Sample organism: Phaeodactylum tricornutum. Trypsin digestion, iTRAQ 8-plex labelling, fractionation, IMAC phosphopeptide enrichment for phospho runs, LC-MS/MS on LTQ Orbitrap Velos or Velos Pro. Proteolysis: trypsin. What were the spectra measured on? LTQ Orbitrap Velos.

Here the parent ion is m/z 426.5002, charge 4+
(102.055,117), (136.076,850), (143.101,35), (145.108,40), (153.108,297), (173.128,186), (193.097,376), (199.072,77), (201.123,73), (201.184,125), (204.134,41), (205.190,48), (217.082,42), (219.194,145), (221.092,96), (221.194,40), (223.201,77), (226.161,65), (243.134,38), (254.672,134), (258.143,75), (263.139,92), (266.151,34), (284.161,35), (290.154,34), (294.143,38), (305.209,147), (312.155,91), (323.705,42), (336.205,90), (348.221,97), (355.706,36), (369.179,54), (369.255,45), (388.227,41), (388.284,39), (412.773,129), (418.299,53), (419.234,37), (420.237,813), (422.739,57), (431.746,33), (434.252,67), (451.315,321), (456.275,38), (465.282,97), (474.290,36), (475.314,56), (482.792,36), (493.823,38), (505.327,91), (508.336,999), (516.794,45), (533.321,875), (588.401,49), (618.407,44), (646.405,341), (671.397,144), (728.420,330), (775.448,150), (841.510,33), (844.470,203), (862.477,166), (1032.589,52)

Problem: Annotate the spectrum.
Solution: 102.055 imm(E), 136.076 imm(Y), 173.128 int SL-CO, 193.097 int GY-CO, 199.072 int ES-H2O, 201.123 int SL, 217.082 int ES, 221.092 int GY, 226.161 y1^2, 243.134 int LE, 254.672 y2^2, 258.143 int SLG, 305.209 intact tag, 336.205 y3^2, 420.237 b1, 451.315 y1, 505.327 a2, 508.336 y2, 533.321 b2, 618.407 a3, 646.405 b3, 671.397 y3, 728.420 y4, 775.448 b4, 841.510 y5, 844.470 b5-H2O, 862.477 b5, 1032.589 b7

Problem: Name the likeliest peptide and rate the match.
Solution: [iTRAQ8plex]-DLLESLGYGK[iTRAQ8plex] (almost certain)

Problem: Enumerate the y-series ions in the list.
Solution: y1, y2, y3, y4 and y5.

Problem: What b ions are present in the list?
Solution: b1, b2, b3, b4, b5 and b7.

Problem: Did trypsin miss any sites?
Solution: No missed sites.

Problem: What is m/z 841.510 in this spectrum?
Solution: The peak at m/z 841.510 comes from y5, that is, the last 5 residues (LGYGK), charge 1+.